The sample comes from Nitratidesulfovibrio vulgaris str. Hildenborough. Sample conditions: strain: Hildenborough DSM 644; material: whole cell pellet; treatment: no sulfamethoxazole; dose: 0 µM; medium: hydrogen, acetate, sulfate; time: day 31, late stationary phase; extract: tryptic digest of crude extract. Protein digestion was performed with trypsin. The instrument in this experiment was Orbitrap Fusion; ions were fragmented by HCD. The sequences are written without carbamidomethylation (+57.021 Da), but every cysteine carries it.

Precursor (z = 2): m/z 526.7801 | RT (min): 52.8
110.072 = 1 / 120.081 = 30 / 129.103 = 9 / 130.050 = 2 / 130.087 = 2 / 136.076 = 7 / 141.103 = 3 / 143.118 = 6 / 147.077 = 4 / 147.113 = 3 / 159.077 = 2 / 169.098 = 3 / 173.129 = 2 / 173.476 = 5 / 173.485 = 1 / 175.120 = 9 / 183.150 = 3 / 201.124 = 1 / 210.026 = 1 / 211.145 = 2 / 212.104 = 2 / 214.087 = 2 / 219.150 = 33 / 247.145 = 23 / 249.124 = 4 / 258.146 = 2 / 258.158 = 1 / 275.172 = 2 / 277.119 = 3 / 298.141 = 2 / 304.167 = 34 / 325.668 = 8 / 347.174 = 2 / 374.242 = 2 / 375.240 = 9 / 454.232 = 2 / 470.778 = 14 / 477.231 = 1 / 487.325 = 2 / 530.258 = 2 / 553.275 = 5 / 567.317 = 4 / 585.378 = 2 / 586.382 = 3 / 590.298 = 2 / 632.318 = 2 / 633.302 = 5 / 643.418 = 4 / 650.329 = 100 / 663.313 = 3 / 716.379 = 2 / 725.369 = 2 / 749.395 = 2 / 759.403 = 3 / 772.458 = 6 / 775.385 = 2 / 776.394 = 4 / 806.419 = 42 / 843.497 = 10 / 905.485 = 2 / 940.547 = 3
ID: FVGVPGGYTR
Confidence: 99%
Lower-ranked matches: none close
Modifications: none
Molecular formula: C49H73N13O13
Calculated mass: 1051.5451 Da
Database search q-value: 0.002
Termini: one end was not made by the enzyme
Annotated peaks: 175.120 -> y1 +R; 553.275 -> y5; 650.329 -> y6 +P; 325.668 -> y6++; 749.395 -> y7 +V; 806.419 -> y8 +G; 905.485 -> y9 +V; 247.145 -> b2 +FV; 304.167 -> b3 +G; 258.158 -> y2-H2O; 632.318 -> y6-H2O; 633.302 -> y6-NH3; 219.150 -> a2; 212.104 -> int(PGG); 120.081 -> imm F; 136.076 -> imm Y